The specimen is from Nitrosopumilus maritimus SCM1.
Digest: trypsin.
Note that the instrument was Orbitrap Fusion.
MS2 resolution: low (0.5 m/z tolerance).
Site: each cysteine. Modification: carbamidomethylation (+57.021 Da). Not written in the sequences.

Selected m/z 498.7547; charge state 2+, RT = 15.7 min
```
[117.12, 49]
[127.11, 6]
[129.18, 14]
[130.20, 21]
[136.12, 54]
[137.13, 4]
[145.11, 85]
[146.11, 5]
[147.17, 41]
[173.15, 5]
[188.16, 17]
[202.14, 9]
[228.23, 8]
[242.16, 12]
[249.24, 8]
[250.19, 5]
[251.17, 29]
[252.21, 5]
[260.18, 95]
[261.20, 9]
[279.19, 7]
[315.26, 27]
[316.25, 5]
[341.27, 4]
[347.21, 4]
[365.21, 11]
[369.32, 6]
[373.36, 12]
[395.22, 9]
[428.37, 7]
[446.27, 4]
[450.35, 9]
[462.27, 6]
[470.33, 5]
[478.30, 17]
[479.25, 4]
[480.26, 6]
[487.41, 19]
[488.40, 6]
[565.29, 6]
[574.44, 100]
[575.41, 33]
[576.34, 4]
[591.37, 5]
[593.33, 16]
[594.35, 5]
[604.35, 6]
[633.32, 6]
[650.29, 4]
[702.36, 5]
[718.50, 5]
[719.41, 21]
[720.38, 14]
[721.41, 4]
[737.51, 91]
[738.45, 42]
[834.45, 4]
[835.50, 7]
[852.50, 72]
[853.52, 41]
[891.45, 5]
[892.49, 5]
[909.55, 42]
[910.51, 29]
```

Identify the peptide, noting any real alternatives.
SGDYSNLIK [secure, 99%]

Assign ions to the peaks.
117.12 = a2, 127.11 = b2-H2O, 129.18 = y1-H2O, 130.20 = y1-NH3, 136.12 = immonium Y, 145.11 = b2, 147.17 = y1, 242.16 = b3-H2O, 260.18 = b3 or y2, 369.32 = y6^2, 373.36 = y3, 395.22 = a4, 470.33 = y4-NH3, 487.41 = y4, 488.40 = y4 M+1, 574.44 = y5, 575.41 = y5 M+1, 719.41 = b7-H2O, 737.51 = y6, 738.45 = y6 M+1, 834.45 = y7-H2O, 835.50 = y7-NH3, 852.50 = y7, 853.52 = y7 M+1, 891.45 = y8-H2O, 909.55 = y8, 910.51 = y8 M+1

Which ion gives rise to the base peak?
It is y5 at m/z 574.44: the last 5 residues (SNLIK), charge 1+.

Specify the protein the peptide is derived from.
A-type ATP synthase subunit E (atpE, A9A2R1), residues 102 to 110.

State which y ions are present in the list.
y1, y3, y4, y5, y6, y7 and y8.